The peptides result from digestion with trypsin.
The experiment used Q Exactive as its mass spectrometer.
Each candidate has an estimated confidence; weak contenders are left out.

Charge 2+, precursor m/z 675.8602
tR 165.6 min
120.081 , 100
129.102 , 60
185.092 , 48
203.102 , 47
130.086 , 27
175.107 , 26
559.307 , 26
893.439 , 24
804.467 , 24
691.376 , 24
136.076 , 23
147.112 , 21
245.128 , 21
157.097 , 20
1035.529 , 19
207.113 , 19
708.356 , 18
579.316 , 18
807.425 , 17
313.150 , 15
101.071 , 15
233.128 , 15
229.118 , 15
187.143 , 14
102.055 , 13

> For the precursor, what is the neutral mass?
The calculation (m/z − 1.00728) × 2 returns 1349.706 Da.

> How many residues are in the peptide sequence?
A total of 12 residues.

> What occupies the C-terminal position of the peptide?
K = lysine.

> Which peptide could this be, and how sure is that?
* TTIDLVEMTLSK (0.99)

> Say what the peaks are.
147.112 is y1 | 579.316 is y5 | 708.356 is y6 | 807.425 is y7 | 1035.529 is y9 | 203.102 is b2 | 129.102 is y1-H2O | 130.086 is y1-NH3 | 185.092 is b2-H2O | 175.107 is a2 | 102.055 is E immonium